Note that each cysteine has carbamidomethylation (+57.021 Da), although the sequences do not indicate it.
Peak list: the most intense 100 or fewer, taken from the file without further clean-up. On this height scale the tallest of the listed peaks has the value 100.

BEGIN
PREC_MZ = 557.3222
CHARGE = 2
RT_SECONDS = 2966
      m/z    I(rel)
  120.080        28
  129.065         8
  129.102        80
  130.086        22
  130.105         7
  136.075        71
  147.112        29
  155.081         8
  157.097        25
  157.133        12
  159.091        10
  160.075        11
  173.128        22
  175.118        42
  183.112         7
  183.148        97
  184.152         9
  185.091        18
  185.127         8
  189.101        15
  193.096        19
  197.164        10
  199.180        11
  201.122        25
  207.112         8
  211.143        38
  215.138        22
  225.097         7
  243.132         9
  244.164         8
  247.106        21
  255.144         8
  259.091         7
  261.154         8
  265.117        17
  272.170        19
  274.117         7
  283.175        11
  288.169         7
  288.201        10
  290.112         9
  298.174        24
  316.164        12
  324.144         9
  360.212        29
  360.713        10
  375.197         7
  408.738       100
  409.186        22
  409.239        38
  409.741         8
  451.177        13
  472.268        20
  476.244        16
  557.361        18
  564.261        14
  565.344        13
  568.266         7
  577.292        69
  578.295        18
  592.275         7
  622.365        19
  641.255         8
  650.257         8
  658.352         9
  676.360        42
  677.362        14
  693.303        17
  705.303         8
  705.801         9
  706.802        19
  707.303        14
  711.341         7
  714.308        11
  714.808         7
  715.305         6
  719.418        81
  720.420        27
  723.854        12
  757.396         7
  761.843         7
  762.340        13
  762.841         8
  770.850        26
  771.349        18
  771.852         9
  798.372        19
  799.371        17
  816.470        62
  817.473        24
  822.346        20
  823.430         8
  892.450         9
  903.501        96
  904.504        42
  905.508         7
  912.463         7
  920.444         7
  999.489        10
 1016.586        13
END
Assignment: PISPPGPPVPR
Confidence in the match: very high
Modifications: none
Chemical formula: C52H84N14O13
Calculated mass: 1112.6342 Da
Intensity explained: 41%
Backbone bonds with an ion: 8 of 10
Order not fixed by the main ion series: P7-V9
Ions assigned: 175.118: y1 | 183.148: a2 | 184.152: a2 isotope | 211.143: b2 | 255.144: y2-NH3 | 272.170: y2 | 283.175: y5++ | 298.174: b3 | 360.212: y7++ | 360.713: y7++ isotope | 408.738: y8++ | 409.239: y8++ isotope | 409.741: y8++ 2nd isotope | 565.344: y5 | 622.365: y6 | 719.418: y7 | 720.420: y7 isotope | 816.470: y8 | 817.473: y8 isotope | 903.501: y9 | 904.504: y9 isotope | 905.508: y9 2nd isotope | 1016.586: y10

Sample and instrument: The sample was prepared from Mus musculus. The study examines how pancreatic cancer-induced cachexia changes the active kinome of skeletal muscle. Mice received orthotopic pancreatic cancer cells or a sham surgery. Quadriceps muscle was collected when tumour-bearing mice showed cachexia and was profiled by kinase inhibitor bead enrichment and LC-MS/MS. Sample conditions: strain: C57BL/6J; material: quadriceps muscle; extract: multiplexed kinase inhibitor bead enrichment. The peptides result from digestion with trypsin. Tandem mass spectra were obtained on Q Exactive HF by means of HCD fragmentation.